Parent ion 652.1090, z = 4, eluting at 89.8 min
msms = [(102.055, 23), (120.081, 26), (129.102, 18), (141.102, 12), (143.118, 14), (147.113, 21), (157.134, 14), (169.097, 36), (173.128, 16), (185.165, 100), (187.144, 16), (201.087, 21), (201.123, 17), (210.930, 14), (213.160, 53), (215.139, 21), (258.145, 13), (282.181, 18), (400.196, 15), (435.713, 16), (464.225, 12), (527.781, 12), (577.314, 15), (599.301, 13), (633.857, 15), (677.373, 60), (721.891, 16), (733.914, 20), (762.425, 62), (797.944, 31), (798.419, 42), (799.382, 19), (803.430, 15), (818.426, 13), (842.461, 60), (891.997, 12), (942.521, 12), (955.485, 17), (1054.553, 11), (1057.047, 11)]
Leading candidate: VIPAITSEAEAGISLVVHSEALAAEK
Chance of being right: 0.90
Could also be: none found
Modified residues: none | Chemical formula: C115H193N29O39 | Calculated monoisotopic mass: 2604.4010 Da | Error: +2.2 ppm | Matched intensity: 73% | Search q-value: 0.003 | Protein: Pyrroline-5-carboxylate reductase 3 (proG, Q00777) | Residues: 116-141 | Species: Bacillus subtilis | Residues the ladder does not order: V1-I2, P3-E10, S19-E25
Fragment assignments: {"185.165": "a2+", "762.425": "y15++", "677.373": "y13++", "213.160": "b2+", "798.419": "y24+++", "169.097": "internal PA", "797.944": "y16++", "102.055": "immonium E", "201.087": "internal EA", "215.139": "internal IT", "147.113": "y1+", "733.914": "y14++", "129.102": "y1-H2O+", "282.181": "internal IPA", "201.123": "internal IS", "955.485": "y9+", "187.144": "internal IT-CO", "173.128": "internal IS-CO", "577.314": "y11++", "633.857": "y12++", "258.145": "y2-H2O+", "818.426": "y8+", "599.301": "internal PAITSE", "141.102": "internal PA-CO", "527.781": "y10++", "1054.553": "y10+"}

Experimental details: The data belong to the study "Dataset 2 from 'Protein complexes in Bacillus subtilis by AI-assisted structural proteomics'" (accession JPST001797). The specimen is from Bacillus subtilis subsp. subtilis str. 168. In-cell DSSO crosslinking, lysis, insoluble debris fraction, tryptic digestion, SCX enrichment/fractionation then peptide SEC; LC-MS/MS on Q Exactive HF with Ultimate 3000 UHPLC. Sample conditions: strain: 168; material: cell debris (insoluble fraction); treatment: in-cell crosslinking with DSSO; fraction: SCX 2, SEC 7. Proteins were subjected to digestion with trypsin. Spectra were acquired on Q Exactive HF.